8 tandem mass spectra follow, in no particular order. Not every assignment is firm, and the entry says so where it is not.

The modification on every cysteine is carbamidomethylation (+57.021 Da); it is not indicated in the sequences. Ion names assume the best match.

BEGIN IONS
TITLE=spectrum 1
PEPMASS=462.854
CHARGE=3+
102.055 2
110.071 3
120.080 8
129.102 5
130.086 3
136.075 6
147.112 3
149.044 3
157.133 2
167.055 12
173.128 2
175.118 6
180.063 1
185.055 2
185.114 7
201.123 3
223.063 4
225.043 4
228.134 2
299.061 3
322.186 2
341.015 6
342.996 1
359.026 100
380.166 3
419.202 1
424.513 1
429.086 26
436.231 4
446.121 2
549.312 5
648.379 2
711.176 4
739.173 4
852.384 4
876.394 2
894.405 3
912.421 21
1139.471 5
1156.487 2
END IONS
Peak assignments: imm. F (120.080); y1 (175.118); y4 (549.312); y9-NH3 (1139.471); y3 (436.231); b6 (739.173); a6 (711.176); imm. E (102.055); y2 (322.186); y9 (1156.487); y5 (648.379); y3-NH3 (419.202); y10 3+ (424.513)
What it could be:
#1 DDEDPEVLNFR and a calcium ion in place of two protons (+37.947 Da), position not fixed by the fragments 40%
Observed mass: 1385.540 Da

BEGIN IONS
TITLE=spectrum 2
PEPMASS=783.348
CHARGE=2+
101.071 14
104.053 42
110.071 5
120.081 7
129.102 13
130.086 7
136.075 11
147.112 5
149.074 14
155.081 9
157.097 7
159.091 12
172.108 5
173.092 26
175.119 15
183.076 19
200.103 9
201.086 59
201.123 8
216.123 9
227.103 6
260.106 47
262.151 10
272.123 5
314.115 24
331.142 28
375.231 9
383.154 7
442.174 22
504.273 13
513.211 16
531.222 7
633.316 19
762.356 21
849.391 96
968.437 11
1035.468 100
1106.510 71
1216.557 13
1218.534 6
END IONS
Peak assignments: no assignments
What it could be: no confident match
Observed mass: 1564.681 Da

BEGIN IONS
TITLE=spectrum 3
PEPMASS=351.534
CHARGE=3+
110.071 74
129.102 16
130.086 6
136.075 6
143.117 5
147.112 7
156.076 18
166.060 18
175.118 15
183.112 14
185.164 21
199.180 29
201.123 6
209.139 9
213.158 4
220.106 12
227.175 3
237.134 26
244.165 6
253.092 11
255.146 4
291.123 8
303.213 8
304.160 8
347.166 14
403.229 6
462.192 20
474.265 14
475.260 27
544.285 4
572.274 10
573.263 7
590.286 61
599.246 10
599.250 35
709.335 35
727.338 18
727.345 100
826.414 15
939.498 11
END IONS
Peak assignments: y6 (727.345); imm. H (110.071); y5 (590.286); y6-H2O (709.335); a2 (199.180); y4 (475.260); int VH (237.134); int IV-CO (185.164); y1-H2O (129.102); y7 (826.414); y8 (939.498); int HN(+0.98) (253.092); y5-H2O (572.274); int VH-CO (209.139); y2 (303.213); y5-NH3 (573.263); y1 (147.112); y1-NH3 (130.086); int IV (213.158); b2 (227.175)
What it could be:
#1 IIVHN(+0.98)GDRK 99%
Modified residues: deamidation on N5 | Protein: L8 (DASC09_048840, A0AAV5QSU0) | Observed mass: 1051.580 Da

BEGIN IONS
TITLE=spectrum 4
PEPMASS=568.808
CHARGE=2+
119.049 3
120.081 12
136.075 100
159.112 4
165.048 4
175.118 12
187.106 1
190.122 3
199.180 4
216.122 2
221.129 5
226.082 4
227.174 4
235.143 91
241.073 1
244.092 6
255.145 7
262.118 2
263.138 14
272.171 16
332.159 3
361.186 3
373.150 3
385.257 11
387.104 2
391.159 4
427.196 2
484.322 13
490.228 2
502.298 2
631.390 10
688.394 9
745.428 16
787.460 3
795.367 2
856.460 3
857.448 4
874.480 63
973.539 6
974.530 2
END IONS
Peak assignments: imm. Y (136.075); a2 (235.143); y7 (874.480); y2 (272.171); y6 (745.428); b2 (263.138); y4 (484.322); imm. F (120.081); y1 (175.118); y3 (385.257); y5 (631.390); y2-NH3 (255.145); int EN (244.092); y8 (973.539); y7-NH3 (857.448); int EN-H2O (226.082); int ENF (391.159); int ENF-H2O (373.150); int NFV (361.186); y7-H2O (856.460); int NF (262.118); int VENF (490.228)
What it could be:
#1 YVENFVLPR 99%
Modified residues: none | Protein: Glutamine-dependent NAD(+) synthetase (DASC09_002430, A0AAV5QDU1) | Observed mass: 1135.601 Da

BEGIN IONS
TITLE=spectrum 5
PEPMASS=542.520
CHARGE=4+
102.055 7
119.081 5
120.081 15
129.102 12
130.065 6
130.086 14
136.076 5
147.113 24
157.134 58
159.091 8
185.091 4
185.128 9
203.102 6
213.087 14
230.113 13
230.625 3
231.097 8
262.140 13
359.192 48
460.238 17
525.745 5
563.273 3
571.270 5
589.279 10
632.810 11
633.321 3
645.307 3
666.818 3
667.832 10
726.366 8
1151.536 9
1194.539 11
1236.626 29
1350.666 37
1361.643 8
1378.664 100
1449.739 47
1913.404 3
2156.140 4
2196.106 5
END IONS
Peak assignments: no assignments
What it could be: no reliable match
Observed mass: 2166.051 Da

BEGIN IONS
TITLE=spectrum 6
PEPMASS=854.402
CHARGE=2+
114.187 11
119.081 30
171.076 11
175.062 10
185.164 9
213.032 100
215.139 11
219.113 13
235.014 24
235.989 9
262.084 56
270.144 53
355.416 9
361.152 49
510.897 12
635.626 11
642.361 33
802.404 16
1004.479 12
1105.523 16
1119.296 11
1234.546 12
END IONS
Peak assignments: b2 (262.084); b3 (361.152); y10 (1105.523); y11 (1234.546); y9 (1004.479)
What it could be:
#1 TCVIETSD(+14.02)LQGSNNR 20%
#2 TCVIETSDLQGSNNR(+14.02) 15%
Observed mass: 1706.789 Da

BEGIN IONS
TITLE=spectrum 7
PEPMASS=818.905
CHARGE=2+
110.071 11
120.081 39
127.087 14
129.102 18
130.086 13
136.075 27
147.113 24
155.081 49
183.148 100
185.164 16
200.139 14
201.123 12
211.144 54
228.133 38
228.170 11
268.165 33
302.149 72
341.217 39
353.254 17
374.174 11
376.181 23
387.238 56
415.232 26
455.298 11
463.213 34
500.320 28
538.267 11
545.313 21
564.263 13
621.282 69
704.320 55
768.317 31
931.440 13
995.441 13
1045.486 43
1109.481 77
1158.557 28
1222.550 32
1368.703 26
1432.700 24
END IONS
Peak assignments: b3 (302.149); a4 (387.238); imm. F (120.081); b4 (415.232); y1 (147.113); y4 (376.181); y1-H2O (129.102); y1-NH3 (130.086)
What it could be:
#1 FGPLLNNLM(+15.99)GGAGGGDK picked at isotope +3 45%
Observed mass: 1635.795 Da (M+3 peak)

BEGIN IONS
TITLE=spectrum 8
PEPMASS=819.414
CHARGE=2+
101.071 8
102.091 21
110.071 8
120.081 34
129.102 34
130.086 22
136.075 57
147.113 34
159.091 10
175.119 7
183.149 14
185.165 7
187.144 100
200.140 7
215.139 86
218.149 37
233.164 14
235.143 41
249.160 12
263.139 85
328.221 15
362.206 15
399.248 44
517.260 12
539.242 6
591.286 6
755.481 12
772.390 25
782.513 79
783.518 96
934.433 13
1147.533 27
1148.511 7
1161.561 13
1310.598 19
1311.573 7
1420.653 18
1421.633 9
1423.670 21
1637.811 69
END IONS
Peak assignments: a2 (187.144); b2 (215.139); parent (1637.811); imm. Y (136.075); y1-H2O (129.102); y1 (147.113); imm. F (120.081); y11 (1147.533); y1-NH3 (130.086); y13 (1423.670); y12 (1310.598); b3 (328.221); y5 (539.242)
What it could be:
#1 TLLYGGLFAYPADSK + a sodium ion in place of a proton (+21.982 Da) (site open) 40%
Observed mass: 1636.813 Da

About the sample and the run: The sample material stems from Saccharomycopsis capsularis. The study asks whether the conserved tRNA-Leu(CAG) gene in Saccharomycopsis yeasts causes CUG codons to be read as leucine as well as serine, especially during meiosis and sporulation. This dataset holds label-free proteomics of sporulating Saccharomycopsis capsularis CBS5638 cultures, processed either as column-fractionated peptides or as whole cell lysates. The aim is to detect which amino acid is found at CUG codon sites. The enzyme used for digestion was trypsin. Instrument for these spectra: Q Exactive. Multiply charged fragments may be listed at their singly charged m/z, since the data were charge-deconvoluted.